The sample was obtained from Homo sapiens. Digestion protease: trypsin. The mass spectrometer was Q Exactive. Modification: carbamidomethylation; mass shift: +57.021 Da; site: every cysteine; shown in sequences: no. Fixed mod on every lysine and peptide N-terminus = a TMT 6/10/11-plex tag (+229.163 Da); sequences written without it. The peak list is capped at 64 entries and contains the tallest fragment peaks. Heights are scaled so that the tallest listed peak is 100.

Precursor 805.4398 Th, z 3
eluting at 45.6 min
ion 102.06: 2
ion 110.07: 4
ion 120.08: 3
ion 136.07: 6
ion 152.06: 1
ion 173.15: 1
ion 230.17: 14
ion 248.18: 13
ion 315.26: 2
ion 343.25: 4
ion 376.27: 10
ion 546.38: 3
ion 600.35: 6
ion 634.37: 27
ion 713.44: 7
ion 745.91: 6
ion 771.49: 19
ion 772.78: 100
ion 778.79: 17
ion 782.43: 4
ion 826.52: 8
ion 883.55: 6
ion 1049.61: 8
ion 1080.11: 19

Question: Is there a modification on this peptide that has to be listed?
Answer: Yes, this peptide has phosphorylation on S8.

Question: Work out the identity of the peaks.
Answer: y1 at 376.27; y3 at 546.38; y5 at 771.49; y9(2+) at 634.37; b1 at 343.25; b3 at 600.35; b4 at 713.44; b5 at 826.52; b6 at 883.55; y12-H3PO4(2+) at 745.91; b8-H3PO4 at 1049.61; a1 at 315.26; precursor-H3PO4(3+) at 772.78; Imm-E at 102.06; whole tag at 230.17

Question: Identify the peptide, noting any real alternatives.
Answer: LQELLGPS[+79.9663]PQRDPQAVK
Est. probability: 99%

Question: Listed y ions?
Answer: y1, y3, y5 and y9.

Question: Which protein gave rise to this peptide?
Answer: Zinc finger protein 263 (ZNF263, O14978), residues 171 to 187.